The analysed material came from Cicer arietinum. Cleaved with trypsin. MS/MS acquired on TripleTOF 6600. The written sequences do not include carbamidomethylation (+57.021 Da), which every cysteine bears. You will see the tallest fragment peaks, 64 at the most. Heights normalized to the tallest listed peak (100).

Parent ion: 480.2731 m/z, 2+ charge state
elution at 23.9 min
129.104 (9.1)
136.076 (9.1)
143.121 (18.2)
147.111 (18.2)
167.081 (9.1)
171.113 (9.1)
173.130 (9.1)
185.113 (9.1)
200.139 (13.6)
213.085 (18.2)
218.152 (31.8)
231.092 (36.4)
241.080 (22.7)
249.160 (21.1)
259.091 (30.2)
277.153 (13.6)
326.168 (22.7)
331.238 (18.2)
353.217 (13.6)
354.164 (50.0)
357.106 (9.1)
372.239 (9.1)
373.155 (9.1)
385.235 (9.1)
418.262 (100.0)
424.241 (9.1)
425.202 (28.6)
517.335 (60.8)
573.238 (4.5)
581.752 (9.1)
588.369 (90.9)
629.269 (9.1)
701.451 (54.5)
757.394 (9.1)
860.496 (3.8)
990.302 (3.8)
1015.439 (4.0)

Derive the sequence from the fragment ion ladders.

The precursor, m/z 480.2731 with charge state 2+, has neutral mass 958.532 Da.

Reading from the C-terminal end, the y series starts at water plus a proton (19.018):
y1 147.111: +128.093 = K
y2 218.152: +71.041 = A
y3 331.238: +113.086 = L/I
y4 418.262: +87.024 = S
y5 517.335: +99.073 = V
y6 588.369: +71.034 = A
y7 701.451: +113.082 = L/I
From: last y ion; to: whole peptide (MH+); difference: 258.09 = a mass that would fit E + E

Putting the steps together: <258.09>LAVSLAK. This is not a full sequence. Any L could be I.

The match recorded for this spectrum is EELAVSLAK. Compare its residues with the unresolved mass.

The gap of 258.09 is EE, calculated 258.085.
Total: 958.534 Da calculated, 958.532 Da from the precursor.

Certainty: firm, 99%
Ions assigned: 147.111 is y1+, 171.113 is int(AV), 200.139 is y2-H2O+, 218.152 is y2+, 231.092 is a2+, 241.080 is b2-H2O+, 259.091 is b2+, 331.238 is y3+, 354.164 is b3-H2O+, 418.262 is y4+, 425.202 is b4-H2O+, 517.335 is y5+, 588.369 is y6+, 701.451 is y7+